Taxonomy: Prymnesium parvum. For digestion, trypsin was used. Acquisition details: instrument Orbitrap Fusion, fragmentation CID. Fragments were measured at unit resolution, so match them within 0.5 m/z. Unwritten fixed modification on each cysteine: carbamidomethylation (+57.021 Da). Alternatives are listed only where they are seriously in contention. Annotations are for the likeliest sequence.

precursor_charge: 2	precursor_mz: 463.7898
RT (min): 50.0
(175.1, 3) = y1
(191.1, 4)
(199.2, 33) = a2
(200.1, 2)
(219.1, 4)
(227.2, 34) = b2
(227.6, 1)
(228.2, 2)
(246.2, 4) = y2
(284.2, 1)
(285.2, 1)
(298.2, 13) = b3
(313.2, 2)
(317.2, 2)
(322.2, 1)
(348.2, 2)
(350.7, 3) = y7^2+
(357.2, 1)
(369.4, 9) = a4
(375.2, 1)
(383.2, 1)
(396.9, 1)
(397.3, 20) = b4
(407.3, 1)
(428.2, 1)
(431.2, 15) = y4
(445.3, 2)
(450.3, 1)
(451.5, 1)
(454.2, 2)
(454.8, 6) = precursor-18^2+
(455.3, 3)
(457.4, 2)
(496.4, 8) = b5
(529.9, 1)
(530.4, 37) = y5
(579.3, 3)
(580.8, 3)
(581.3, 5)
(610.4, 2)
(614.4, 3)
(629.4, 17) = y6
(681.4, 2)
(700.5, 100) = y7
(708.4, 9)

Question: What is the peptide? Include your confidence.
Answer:
1. LIAVVNAAR | 0.99

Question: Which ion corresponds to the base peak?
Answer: The peak at m/z 700.5 is y7: the last 7 residues (AVVNAAR), charge 1+.

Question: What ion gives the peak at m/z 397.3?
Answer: Identity of m/z 397.3: b4 - the first 4 residues (LIAV), charge 1+.